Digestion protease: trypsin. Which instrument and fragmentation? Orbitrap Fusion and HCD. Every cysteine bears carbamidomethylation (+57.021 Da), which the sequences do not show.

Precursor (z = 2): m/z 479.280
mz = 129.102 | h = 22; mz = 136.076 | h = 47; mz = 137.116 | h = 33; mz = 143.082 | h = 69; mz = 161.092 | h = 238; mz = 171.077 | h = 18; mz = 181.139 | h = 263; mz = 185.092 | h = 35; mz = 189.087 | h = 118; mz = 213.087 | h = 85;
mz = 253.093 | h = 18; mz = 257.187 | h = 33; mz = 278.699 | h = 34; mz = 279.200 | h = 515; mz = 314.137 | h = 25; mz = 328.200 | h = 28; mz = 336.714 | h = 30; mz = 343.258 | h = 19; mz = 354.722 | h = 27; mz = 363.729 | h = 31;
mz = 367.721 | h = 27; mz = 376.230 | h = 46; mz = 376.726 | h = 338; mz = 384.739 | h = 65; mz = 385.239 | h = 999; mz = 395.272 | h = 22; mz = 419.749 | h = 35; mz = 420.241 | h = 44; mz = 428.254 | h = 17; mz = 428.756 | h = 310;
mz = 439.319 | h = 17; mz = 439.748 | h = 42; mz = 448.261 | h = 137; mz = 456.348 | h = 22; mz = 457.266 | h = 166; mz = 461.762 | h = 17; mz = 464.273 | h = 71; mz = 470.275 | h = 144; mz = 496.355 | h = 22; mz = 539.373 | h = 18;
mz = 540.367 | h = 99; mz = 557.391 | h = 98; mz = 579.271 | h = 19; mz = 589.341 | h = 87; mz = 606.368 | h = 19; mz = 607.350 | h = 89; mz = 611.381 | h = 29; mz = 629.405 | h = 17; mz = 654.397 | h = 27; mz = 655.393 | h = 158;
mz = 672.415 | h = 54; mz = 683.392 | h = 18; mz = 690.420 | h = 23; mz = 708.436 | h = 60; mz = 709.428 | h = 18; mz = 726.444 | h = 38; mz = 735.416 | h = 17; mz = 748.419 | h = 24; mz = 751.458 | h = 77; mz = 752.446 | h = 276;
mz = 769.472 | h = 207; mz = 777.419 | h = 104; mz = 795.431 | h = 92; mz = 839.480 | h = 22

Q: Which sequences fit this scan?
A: TSPDTLR[+6.0201]R[+6.0201] [99%]

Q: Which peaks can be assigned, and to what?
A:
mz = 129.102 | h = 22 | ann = unknown; mz = 136.076 | h = 47 | ann = unknown; mz = 137.116 | h = 33 | ann = unknown; mz = 143.082 | h = 69 | ann = unknown; mz = 161.092 | h = 238 | ann = a2; mz = 171.077 | h = 18 | ann = b2-18; mz = 181.139 | h = 263 | ann = y1; mz = 185.092 | h = 35 | ann = SP internal; mz = 189.087 | h = 118 | ann = b2; mz = 213.087 | h = 85 | ann = PD internal;
mz = 253.093 | h = 18 | ann = unknown; mz = 257.187 | h = 33 | ann = unknown; mz = 278.699 | h = 34 | ann = unknown; mz = 279.200 | h = 515 | ann = y4^2; mz = 314.137 | h = 25 | ann = PDT internal; mz = 328.200 | h = 28 | ann = y5-17^2; mz = 336.714 | h = 30 | ann = y5^2; mz = 343.258 | h = 19 | ann = y2; mz = 354.722 | h = 27 | ann = unknown; mz = 363.729 | h = 31 | ann = unknown;
mz = 367.721 | h = 27 | ann = unknown; mz = 376.230 | h = 46 | ann = y6-18^2; mz = 376.726 | h = 338 | ann = y6-17^2; mz = 384.739 | h = 65 | ann = unknown; mz = 385.239 | h = 999 | ann = y6^2; mz = 395.272 | h = 22 | ann = unknown; mz = 419.749 | h = 35 | ann = y7-18^2; mz = 420.241 | h = 44 | ann = y7-17^2; mz = 428.254 | h = 17 | ann = unknown; mz = 428.756 | h = 310 | ann = y7^2;
mz = 439.319 | h = 17 | ann = y3-17; mz = 439.748 | h = 42 | ann = unknown; mz = 448.261 | h = 137 | ann = unknown; mz = 456.348 | h = 22 | ann = y3; mz = 457.266 | h = 166 | ann = unknown; mz = 461.762 | h = 17 | ann = unknown; mz = 464.273 | h = 71 | ann = unknown; mz = 470.275 | h = 144 | ann = prec-18^2; mz = 496.355 | h = 22 | ann = unknown; mz = 539.373 | h = 18 | ann = unknown;
mz = 540.367 | h = 99 | ann = y4-17; mz = 557.391 | h = 98 | ann = y4; mz = 579.271 | h = 19 | ann = unknown; mz = 589.341 | h = 87 | ann = PDTLR[+6.0201] internal; mz = 606.368 | h = 19 | ann = unknown; mz = 607.350 | h = 89 | ann = unknown; mz = 611.381 | h = 29 | ann = unknown; mz = 629.405 | h = 17 | ann = unknown; mz = 654.397 | h = 27 | ann = unknown; mz = 655.393 | h = 158 | ann = y5-17;
mz = 672.415 | h = 54 | ann = y5; mz = 683.392 | h = 18 | ann = unknown; mz = 690.420 | h = 23 | ann = unknown; mz = 708.436 | h = 60 | ann = unknown; mz = 709.428 | h = 18 | ann = unknown; mz = 726.444 | h = 38 | ann = unknown; mz = 735.416 | h = 17 | ann = unknown; mz = 748.419 | h = 24 | ann = unknown; mz = 751.458 | h = 77 | ann = y6-18; mz = 752.446 | h = 276 | ann = y6-17;
mz = 769.472 | h = 207 | ann = y6; mz = 777.419 | h = 104 | ann = b7; mz = 795.431 | h = 92 | ann = unknown; mz = 839.480 | h = 22 | ann = y7-17

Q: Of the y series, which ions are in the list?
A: y1, y2, y3, y4, y5, y6 and y7.

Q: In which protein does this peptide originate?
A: Serine/arginine-rich splicing factor 2 (SRSF2, Q01130), residues 25 to 32.